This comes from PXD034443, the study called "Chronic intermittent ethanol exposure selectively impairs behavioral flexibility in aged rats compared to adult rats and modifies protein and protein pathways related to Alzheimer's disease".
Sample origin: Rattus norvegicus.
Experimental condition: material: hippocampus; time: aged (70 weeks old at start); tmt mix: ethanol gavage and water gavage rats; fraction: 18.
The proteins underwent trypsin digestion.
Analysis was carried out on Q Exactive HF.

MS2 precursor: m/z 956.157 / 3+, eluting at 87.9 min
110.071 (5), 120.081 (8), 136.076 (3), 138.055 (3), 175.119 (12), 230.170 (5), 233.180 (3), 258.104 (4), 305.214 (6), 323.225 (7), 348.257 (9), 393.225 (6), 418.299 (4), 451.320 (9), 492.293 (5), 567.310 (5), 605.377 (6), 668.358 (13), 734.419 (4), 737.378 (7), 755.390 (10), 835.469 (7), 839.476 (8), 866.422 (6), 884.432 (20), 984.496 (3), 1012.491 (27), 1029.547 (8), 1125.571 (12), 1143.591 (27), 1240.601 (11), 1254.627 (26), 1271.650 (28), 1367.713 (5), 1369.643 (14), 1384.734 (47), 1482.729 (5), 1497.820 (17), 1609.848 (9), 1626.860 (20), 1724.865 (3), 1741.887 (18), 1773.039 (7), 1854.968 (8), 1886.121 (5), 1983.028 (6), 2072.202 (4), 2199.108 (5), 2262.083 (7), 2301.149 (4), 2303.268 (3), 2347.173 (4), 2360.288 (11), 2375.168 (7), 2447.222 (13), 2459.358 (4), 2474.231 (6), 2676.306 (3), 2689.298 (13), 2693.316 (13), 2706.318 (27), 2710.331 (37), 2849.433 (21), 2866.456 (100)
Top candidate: [+304.2071]-DFTSEQIDEILQNH[+57.0215]TEIVFAR
Confidence: fairly high, 90%
Other contenders: none
Modifications: a TMTpro tag on the N-terminus and carbamidomethylation on H14
Elemental formula: C120[13C]7H197N31[15N]2O42
Calculated mass: 2865.4469 Da
Share of listed intensity explained: 73%
Cleavages seen: 19 of 20
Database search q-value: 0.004
Protein's organism: Rattus norvegicus
Residues whose order the peaks leave open: F19-A20
Peak identities:
110.071 (5) "imm H", 120.081 (8) "imm F", 136.076 (3) "n/a", 138.055 (3) "n/a", 175.119 (12) "y1", 230.170 (5) "n/a", 233.180 (3) "n/a", 258.104 (4) "n/a", 305.214 (6) "intact tag", 323.225 (7) "n/a", 348.257 (9) "n/a", 393.225 (6) "y3", 418.299 (4) "n/a", 451.320 (9) "n/a", 492.293 (5) "y4", 567.310 (5) "b2", 605.377 (6) "y5", 668.358 (13) "b3", 734.419 (4) "y6", 737.378 (7) "b4-H2O", 755.390 (10) "b4", 835.469 (7) "y7", 839.476 (8) "n/a", 866.422 (6) "b5-H2O", 884.432 (20) "b5", 984.496 (3) "a6", 1012.491 (27) "b6", 1029.547 (8) "y8", 1125.571 (12) "b7", 1143.591 (27) "y9", 1240.601 (11) "b8", 1254.627 (26) "y10-NH3", 1271.650 (28) "y10", 1367.713 (5) "y11-NH3", 1369.643 (14) "b9", 1384.734 (47) "y11", 1482.729 (5) "b10", 1497.820 (17) "y12", 1609.848 (9) "y13-NH3", 1626.860 (20) "y13", 1724.865 (3) "y14-NH3", 1741.887 (18) "y14", 1773.039 (7) "n/a", 1854.968 (8) "y15", 1886.121 (5) "n/a", 1983.028 (6) "y16", 2072.202 (4) "n/a", 2199.108 (5) "y18", 2262.083 (7) "b16", 2301.149 (4) "n/a", 2303.268 (3) "n/a", 2347.173 (4) "a17", 2360.288 (11) "n/a", 2375.168 (7) "b17", 2447.222 (13) "y20", 2459.358 (4) "n/a", 2474.231 (6) "b18", 2676.306 (3) "n/a", 2689.298 (13) "n/a", 2693.316 (13) "n/a", 2706.318 (27) "n/a", 2710.331 (37) "n/a", 2849.433 (21) "n/a", 2866.456 (100) "precursor"